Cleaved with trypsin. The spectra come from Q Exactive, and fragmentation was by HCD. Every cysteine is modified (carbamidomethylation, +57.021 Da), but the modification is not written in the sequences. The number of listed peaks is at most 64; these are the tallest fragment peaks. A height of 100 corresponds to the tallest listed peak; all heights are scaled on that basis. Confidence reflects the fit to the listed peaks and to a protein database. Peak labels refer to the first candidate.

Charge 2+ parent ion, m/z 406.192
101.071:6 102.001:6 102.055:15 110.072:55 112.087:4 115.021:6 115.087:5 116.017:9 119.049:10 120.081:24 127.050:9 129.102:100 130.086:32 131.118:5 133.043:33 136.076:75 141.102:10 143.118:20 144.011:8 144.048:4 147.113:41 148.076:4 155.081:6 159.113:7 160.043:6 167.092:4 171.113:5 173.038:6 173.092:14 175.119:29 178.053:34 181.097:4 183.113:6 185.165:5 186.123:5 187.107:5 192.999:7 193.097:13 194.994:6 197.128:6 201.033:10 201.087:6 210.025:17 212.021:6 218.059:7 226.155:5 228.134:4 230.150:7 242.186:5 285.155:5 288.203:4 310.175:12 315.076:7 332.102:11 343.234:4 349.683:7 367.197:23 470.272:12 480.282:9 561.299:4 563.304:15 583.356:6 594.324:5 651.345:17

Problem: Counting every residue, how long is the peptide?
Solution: Length: 7 residues.

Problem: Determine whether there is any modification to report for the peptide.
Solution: No modifications to list.

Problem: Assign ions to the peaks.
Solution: y_1 (147.113) | y_2 (310.175) | y_3 (367.197) | y_4 (480.282) | y_5 (594.324) | y_6 (651.345) | b_2 (218.059) | b_3 (332.102) | y_1-H2O (129.102) | y_1-NH3 (130.086) | b_3-NH3 (315.076) | a_1 (133.043) | int GNL (285.155) | Imm-Y (136.076)

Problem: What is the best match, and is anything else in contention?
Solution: CGNLGYK
Chance of being right: 0.99

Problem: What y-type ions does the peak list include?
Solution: y1, y2, y3, y4, y5 and y6.

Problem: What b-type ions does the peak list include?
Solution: b2 and b3.

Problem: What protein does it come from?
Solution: WSC domain-containing protein (BOX15_Mlig032065g1, A0A267G580), residues 157 to 163; number of other genes with the same peptide: 4.